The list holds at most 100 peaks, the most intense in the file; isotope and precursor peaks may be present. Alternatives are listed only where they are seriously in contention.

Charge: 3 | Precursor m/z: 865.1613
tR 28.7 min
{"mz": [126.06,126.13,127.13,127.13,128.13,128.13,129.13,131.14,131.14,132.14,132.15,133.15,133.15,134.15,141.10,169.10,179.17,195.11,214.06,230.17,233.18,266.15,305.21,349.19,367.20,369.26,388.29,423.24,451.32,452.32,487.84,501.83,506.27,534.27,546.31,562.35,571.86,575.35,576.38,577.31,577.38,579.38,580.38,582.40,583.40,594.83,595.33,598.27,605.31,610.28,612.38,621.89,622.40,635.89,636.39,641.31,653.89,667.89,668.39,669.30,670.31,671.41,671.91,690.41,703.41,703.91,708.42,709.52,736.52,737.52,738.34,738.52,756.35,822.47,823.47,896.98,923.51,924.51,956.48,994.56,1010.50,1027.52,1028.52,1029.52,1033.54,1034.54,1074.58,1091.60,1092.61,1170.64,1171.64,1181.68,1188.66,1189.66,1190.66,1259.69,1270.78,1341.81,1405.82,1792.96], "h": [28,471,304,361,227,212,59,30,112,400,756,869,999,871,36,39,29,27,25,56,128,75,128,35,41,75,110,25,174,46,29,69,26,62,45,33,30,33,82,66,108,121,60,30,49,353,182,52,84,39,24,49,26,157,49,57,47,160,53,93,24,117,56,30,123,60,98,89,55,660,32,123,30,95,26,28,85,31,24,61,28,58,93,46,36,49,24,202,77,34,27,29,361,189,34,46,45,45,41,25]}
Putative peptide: [TMTpro]-K[TMTpro]PPAM[Oxidation]GQAPPATNEQK[TMTpro] 99%
Calculated mass: 2592.4515 Da
Cleavages seen: 12 of 15
Protein match: Serine/threonine-protein kinase tousled-like 2 (TLK2, Q86UE8)
Location: 346-361
Species: Homo sapiens
Neutral mass: 2592.462 Da
Residues the ladder does not order: P2-A4, G6-Q7
Labelled peaks:
126.13,reporter
127.13,reporter
127.13,reporter
128.13,reporter
128.13,reporter
129.13,reporter
131.14,reporter
131.14,reporter
132.14,reporter
132.15,reporter
133.15,reporter
133.15,reporter
134.15,reporter
141.10,PA-CO internal
169.10,PA internal
195.11,PP internal
266.15,PPA internal
305.21,tag ion
367.20,PPAT internal
369.26,b1(2+)
451.32,y1
452.32,y1 isotope
501.83,b4(2+)
546.31,y7(2+)
562.35,y2-NH3
575.35,b5(2+)
579.38,y2
580.38,y2 isotope
594.83,y8(2+)
595.33,y8(2+) isotope
598.27,PPAM[Oxidation]GQ internal
610.28,PPATNE internal
667.89,b7(2+)
668.39,b7(2+) isotope
690.41,y3-H2O
703.41,b8(2+)
703.91,b8(2+) isotope
708.42,y3
709.52,a1
737.52,b1
738.52,b1 isotope
822.47,y4
823.47,y4 isotope
923.51,y5
924.51,y5 isotope
994.56,y6
1074.58,y7-NH3
1091.60,y7
1092.61,y7 isotope
1170.64,y8-H2O
1171.64,y8-H2O isotope
1188.66,y8
1189.66,y8 isotope
1190.66,y8 2nd isotope
1259.69,y9
1270.78,b7-CH4SO
1341.81,b8-CH4SO
1405.82,b8
1792.96,y15-CH4SO

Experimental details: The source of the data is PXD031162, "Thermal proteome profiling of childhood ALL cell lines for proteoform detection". This sample is of Homo sapiens origin. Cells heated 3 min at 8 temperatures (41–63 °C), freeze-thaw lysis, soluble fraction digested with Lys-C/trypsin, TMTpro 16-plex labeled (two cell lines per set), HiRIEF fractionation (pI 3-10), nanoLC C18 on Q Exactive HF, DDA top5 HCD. The peptides come from proteins digested with trypsin. Recorded with HCD fragmentation (instrument: Q Exactive HF).